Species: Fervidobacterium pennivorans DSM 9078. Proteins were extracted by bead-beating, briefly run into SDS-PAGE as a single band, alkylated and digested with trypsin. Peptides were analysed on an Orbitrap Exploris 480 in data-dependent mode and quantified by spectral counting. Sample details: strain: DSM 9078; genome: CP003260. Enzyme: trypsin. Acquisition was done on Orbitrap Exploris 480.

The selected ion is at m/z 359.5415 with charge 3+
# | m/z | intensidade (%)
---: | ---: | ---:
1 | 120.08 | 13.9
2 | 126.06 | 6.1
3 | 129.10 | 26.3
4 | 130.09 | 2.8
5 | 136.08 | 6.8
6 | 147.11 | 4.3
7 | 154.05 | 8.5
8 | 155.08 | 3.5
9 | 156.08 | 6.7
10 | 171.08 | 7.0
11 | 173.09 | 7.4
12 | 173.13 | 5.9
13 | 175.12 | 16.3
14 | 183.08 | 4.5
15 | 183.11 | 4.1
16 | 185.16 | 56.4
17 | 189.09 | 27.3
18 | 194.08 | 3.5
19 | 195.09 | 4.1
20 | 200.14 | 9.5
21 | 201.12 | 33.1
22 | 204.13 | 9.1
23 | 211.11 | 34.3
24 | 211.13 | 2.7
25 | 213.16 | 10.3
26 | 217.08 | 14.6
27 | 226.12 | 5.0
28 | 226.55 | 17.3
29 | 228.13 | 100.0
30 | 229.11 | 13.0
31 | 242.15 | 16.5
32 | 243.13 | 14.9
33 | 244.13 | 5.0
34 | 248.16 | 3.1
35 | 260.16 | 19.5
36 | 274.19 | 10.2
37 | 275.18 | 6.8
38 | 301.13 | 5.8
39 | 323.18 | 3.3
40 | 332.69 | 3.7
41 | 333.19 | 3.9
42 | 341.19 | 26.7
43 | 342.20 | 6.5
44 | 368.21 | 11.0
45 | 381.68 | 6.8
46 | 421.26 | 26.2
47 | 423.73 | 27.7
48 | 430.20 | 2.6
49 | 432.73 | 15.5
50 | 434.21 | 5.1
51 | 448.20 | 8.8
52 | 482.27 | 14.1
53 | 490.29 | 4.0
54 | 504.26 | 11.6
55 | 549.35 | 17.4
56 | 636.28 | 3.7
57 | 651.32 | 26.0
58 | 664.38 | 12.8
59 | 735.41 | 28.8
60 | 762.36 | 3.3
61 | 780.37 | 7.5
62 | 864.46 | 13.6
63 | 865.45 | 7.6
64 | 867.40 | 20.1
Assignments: 175.12 is y1 +R, 274.19 is y2 +V, 421.26 is y3 +F, 211.13 is y3 2+, 549.35 is y4 +K, 275.18 is y4 2+, 664.38 is y5 +D, 332.69 is y5 2+, 735.41 is y6 +A, 368.21 is y6 2+, 864.46 is y7 +E, 432.73 is y7 2+, 482.27 is y8 2+ +V, 213.16 is b2 +IV, 342.20 is b3 +E, 423.73 is y7-H2O 2+, 185.16 is a2, 120.08 is imm(F)
Match: IVEADKFVR (99%)
Matched intensity: 34% | Source protein: Lactate dehydrogenase-like oxidoreductase (Ferpe_0663, H9UB98) | Residues: 122-130 | Precursor neutral mass: 1075.603 Da
Apparently also in the isolation window: VLSEFYHGK [z=3] - 147.11 is y1, 204.13 is y2, 341.19 is y3, 504.26 is y4, 651.32 is y5, 780.37 is y6, 867.40 is y7